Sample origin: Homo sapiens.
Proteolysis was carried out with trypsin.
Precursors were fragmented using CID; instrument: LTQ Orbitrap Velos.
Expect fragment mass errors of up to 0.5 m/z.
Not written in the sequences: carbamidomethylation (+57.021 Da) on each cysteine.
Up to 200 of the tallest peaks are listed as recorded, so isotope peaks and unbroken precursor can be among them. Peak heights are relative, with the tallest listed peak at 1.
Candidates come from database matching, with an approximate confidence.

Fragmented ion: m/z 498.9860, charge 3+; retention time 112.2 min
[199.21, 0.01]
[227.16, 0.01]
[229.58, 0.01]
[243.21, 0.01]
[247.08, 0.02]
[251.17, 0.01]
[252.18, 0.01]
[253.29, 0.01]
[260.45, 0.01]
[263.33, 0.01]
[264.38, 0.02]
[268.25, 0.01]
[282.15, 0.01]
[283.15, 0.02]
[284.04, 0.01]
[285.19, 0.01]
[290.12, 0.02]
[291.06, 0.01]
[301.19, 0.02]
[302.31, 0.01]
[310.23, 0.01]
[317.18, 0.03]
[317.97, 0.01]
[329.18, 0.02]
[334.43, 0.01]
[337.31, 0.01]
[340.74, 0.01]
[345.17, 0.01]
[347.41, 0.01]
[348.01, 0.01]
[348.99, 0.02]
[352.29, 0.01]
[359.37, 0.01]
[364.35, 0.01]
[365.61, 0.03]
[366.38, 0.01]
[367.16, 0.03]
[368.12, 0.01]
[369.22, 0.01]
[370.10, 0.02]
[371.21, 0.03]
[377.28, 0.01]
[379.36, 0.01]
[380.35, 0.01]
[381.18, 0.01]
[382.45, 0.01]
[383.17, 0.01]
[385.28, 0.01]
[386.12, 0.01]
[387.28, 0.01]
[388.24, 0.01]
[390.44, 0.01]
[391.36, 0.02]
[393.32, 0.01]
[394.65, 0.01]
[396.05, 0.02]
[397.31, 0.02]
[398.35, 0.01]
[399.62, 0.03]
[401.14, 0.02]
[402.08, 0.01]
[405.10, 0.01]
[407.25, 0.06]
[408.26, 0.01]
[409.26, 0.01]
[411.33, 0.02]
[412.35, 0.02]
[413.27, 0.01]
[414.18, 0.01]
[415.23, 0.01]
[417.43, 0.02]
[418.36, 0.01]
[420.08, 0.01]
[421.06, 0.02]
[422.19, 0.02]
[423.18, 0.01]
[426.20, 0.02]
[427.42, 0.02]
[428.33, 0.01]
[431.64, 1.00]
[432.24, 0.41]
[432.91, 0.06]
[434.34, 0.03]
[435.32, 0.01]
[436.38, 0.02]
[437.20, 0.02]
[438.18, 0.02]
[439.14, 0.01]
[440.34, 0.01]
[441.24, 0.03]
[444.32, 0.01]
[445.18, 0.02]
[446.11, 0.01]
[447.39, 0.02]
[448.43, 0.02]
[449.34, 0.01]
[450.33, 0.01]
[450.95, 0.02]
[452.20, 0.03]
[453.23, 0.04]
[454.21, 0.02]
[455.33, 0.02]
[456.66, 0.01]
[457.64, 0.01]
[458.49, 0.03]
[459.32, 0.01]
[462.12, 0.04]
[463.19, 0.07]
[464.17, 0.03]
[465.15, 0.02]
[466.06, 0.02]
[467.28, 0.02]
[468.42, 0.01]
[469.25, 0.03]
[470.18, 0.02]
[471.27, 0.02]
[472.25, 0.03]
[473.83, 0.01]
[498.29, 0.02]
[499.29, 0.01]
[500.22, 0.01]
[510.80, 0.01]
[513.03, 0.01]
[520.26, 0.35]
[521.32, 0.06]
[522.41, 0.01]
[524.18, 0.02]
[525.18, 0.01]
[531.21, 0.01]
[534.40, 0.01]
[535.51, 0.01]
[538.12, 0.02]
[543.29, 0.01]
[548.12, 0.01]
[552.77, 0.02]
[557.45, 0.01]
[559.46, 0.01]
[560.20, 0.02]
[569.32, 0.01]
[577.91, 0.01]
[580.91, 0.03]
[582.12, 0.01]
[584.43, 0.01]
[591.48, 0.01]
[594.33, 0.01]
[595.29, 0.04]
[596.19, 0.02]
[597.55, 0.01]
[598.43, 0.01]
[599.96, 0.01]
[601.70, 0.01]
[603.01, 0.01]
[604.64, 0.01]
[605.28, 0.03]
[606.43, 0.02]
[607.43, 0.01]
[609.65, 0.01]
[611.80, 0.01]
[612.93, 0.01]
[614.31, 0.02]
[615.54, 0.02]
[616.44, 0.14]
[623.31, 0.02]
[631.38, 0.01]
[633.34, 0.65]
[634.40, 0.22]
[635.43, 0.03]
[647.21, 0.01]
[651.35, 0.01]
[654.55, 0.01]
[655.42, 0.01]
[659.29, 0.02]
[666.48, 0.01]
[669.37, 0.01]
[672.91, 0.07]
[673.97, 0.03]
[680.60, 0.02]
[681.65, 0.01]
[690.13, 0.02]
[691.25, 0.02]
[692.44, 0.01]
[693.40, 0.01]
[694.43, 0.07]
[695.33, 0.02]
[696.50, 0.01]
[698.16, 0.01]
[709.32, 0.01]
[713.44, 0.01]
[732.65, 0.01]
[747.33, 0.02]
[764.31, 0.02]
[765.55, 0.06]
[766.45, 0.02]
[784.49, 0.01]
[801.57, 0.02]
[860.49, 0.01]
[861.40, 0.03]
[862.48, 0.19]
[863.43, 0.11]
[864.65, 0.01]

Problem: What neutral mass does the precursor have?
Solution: Computed: 1493.936 Da. Method: (m/z − 1.00728) × 3.

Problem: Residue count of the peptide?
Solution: The peptide has 14 residues.

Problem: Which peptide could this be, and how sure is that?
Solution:
#1 HLGVILPAVM[Oxidation]LALK[Label:2H(4)] | 99%

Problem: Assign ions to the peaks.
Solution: [(595.29, "y5"), (694.43, "y6"), (862.48, "y8"), (431.64, "y8++"), (407.25, "b4"), (520.26, "b5"), (633.34, "b6"), (616.44, "b12++"), (408.26, "b4 iso1"), (521.32, "b5 iso1"), (596.19, "y5 iso1"), (634.40, "b6 iso1"), (695.33, "y6 iso1"), (863.43, "y8 iso1")]